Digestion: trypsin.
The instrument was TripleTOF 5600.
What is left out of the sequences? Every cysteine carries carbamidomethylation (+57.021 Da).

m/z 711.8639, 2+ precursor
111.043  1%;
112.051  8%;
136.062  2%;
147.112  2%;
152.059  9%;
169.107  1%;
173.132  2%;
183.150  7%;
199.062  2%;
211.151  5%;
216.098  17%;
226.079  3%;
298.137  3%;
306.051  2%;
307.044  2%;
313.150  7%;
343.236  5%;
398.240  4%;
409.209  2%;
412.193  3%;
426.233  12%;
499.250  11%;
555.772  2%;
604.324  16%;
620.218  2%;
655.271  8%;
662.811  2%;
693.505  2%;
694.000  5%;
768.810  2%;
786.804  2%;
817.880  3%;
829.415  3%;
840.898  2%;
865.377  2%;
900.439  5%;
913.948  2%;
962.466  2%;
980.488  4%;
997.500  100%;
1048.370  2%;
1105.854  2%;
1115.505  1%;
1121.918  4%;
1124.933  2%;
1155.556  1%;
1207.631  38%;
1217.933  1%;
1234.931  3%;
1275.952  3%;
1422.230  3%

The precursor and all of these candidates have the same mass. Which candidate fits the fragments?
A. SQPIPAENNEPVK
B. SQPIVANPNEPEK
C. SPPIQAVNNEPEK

Option A. How many b and y ions does each candidate match? 11 for A, 8 for B and 3 for C.

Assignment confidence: high, 99%
Labelled peaks:
m/z 997.500: y9
m/z 1207.631: y11
m/z 216.098: b2
m/z 604.324: y11(2+)
m/z 426.233: b4
m/z 499.250: y9(2+)
m/z 655.271: PAENNE internal
m/z 313.150: b3
m/z 900.439: y8
m/z 343.236: y3
m/z 398.240: a4
m/z 298.137: PAE internal
m/z 829.415: y7
m/z 409.209: b4-NH3
m/z 147.112: y1